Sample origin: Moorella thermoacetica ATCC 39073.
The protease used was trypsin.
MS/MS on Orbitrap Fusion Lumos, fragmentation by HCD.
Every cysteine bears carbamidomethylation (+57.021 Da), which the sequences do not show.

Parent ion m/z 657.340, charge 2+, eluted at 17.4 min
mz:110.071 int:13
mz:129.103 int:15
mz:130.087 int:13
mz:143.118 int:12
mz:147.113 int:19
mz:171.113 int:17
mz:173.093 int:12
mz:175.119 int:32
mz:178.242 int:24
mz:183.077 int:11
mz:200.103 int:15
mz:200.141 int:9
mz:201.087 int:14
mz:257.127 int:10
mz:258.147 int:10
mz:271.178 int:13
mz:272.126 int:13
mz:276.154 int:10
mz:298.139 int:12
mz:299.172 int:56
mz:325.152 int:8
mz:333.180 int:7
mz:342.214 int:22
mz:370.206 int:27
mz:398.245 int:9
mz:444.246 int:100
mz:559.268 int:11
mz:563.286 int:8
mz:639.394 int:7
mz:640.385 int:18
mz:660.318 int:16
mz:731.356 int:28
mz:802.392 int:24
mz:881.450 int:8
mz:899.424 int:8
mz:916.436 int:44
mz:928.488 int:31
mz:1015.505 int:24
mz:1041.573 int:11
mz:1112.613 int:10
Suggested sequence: VAQVNAATDPAEK (near certain, 99%)
PTMs: none
Monoisotopic mass: 1312.6623 Da
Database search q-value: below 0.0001
Labelled peaks: 129.103 y1-H2O | 130.087 y1-NH3 | 143.118 a2 | 147.113 y1 | 171.113 b2 | 173.093 int AT | 200.103 int AQ | 257.127 int NAA | 258.147 y2-H2O | 271.178 a3 | 276.154 y2 | 298.139 int PAE | 299.172 b3 | 398.245 b4 | 444.246 y4 | 559.268 y5 | 563.286 y11-H2O^2+ | 660.318 y6 | 731.356 y7 | 802.392 y8 | 916.436 y9 | 1015.505 y10
Another precursor seems to contribute: EAALGGRPEVGEK, 2+, precursor 656.85. Ions: 201.087 b2 | 272.126 b3 | 881.450 b9 | 928.488 y9 | 1041.573 y10